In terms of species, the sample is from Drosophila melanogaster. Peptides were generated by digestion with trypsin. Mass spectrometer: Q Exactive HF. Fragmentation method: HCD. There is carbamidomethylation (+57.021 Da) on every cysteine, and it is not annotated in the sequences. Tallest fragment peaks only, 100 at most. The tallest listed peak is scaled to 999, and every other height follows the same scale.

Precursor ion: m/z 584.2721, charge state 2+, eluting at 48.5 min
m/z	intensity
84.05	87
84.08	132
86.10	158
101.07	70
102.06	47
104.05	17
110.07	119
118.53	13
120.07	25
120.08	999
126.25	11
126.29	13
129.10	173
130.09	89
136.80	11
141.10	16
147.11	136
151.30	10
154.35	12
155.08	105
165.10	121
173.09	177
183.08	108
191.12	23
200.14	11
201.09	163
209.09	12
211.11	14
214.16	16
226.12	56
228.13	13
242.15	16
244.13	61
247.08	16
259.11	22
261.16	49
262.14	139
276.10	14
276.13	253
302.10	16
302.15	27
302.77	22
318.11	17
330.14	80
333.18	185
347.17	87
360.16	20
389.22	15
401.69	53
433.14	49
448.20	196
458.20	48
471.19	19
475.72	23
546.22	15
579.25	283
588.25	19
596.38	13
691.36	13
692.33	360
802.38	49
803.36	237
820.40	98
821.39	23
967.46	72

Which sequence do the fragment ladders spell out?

For precursor m/z 584.2721 and charge 2+: neutral mass 1166.530 Da.

From the C-terminus, the y series, with water plus one proton (19.018) as its origin:
y1 147.11: +128.09 = K
y2 262.14: +115.03 = D
y3 333.18: +71.04 = A
y4 448.20: +115.02 = D
y5 579.25: +131.05 = M
y6 692.33: +113.08 = L/I
y8 967.46: +275.13 = a gap (could be F + Q, or K + M(+15.99), in either order)
Difference between MH+ and the last y ion: 200.08 = a gap (could be A + E, in either order)

These steps get as far as <gap 200.08><gap 275.13>LMDADK, leaving the gaps open. L stands for leucine or isoleucine, which have the same mass.

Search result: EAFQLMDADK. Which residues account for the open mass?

- EA: calculated 200.080, observed 200.08
- FQ: calculated 275.127, observed 275.13
Its calculated mass is 1166.528 Da, and the precursor gives 1166.530.

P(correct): 99%
Peak assignments: y1 (147.11), y2 (262.14), y3 (333.18), y4 (448.20), y5 (579.25), y6 (692.33), y8 (967.46), b2 (201.09), y1-H2O (129.10), y1-NH3 (130.09), y2-H2O (244.13), y7-H2O (802.38), y7-NH3 (803.36), y7-H2O 2+ (401.69), y8-NH3 2+ (475.72), b2-H2O (183.08), b3-H2O (330.14), b4-H2O (458.20), a1 (102.06), a2 (173.09), int(QL-CO) (214.16), int(QL) (242.15), int(MD) (247.08), int(FQ) (276.13), int(DAD) (302.10), int(MDA) (318.11), int(AFQ) (347.17), int(LMD) (360.16), int(FQL) (389.22), int(MDAD) (433.14), imm E-H2O (84.05), imm K-NH3 (84.08), imm L/I (86.10), imm Q (101.07), imm M (104.05), imm F (120.08)